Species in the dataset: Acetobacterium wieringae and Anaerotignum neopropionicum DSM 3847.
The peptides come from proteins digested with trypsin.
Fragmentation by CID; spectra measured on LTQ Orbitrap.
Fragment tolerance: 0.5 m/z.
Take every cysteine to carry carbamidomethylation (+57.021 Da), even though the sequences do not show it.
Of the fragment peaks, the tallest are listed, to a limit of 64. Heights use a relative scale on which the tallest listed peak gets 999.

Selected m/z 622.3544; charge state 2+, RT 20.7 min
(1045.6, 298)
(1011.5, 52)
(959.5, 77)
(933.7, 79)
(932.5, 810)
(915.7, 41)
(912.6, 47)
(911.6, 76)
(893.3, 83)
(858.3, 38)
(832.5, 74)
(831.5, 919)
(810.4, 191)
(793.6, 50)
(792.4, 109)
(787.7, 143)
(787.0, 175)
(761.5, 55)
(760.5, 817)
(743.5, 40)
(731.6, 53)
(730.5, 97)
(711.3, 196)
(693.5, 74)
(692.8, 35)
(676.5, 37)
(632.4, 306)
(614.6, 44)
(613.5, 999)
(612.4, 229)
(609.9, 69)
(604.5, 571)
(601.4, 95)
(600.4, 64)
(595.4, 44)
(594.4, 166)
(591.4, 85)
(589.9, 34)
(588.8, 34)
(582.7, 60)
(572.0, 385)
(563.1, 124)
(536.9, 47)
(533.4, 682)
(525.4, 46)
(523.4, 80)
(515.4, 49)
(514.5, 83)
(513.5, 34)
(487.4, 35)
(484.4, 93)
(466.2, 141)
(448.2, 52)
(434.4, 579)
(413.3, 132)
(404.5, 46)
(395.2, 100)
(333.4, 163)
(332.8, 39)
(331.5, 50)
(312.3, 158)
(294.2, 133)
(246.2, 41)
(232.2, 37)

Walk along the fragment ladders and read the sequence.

Given a precursor m/z of 622.3544 and a charge of 2+, the neutral mass equals 1242.694 Da.

y ions: C-terminus first, starting mass water plus a proton (19.018):
y2 246.2: +227.2 = a gap that fits A + R, or K/Q + V, or L/I + N (order open)
y3 333.4: +87.2 = S
y4 434.4: +101.0 = T
y5 533.4: +99.0 = V
y6 632.4: +99.0 = V
y7 760.5: +128.1 = K/Q
y8 831.5: +71.0 = A
y9 932.5: +101.0 = T
y10 1045.6: +113.1 = L/I
Last y ion to MH+: 198.1 = a gap that fits P + T, or V + V (order open)

In the b series, reading runs from the N-terminus and begins at a proton (1.007):
b(n) 312.3: +311.3 = an unresolved gap
b(n) 413.3: +101.0 = T
b(n) 484.4: +71.1 = A
b(n) 612.4: +128.0 = K/Q
b(n) 711.3: +98.9 = V
b(n) 810.4: +99.1 = V
b(n) 911.6: +101.2 = T
What is left from the last b ion to MH+ less water: 314.1 = a gap that fits K/Q + W (order open)

Result: [gap 198.1]LTA(K/Q)VVTS[gap 227.2], incomplete where a mass is shown. L stands for leucine or isoleucine, which have the same mass.

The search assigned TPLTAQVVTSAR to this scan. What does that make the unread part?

198.1 = TP (calculated 198.100)
227.2 = AR (calculated 227.138)
Its calculated mass is 1242.693 Da, and the precursor gives 1242.694.

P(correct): 0.99
Peaks accounted for: y2 246.2 | y3 333.4 | y4 434.4 | y5 533.4 | y6 632.4 | y7 760.5 | y8 831.5 | y9 932.5 | y10 1045.6 | y10^2 523.4 | y11^2 572.0 | b3 312.3 | b4 413.3 | b5 484.4 | b6 612.4 | b7 711.3 | b8 810.4 | b9 911.6 | y7-NH3 743.5 | y10-H2O^2 514.5 | y11-H2O^2 563.1 | b3-H2O 294.2 | b4-H2O 395.2 | b5-H2O 466.2 | b6-H2O 594.4 | b7-H2O 693.5 | b8-H2O 792.4 | p-H2O^2 613.5 | y7 isotope 761.5 | y8 isotope 832.5 | b9 isotope 912.6 | y9 isotope 933.7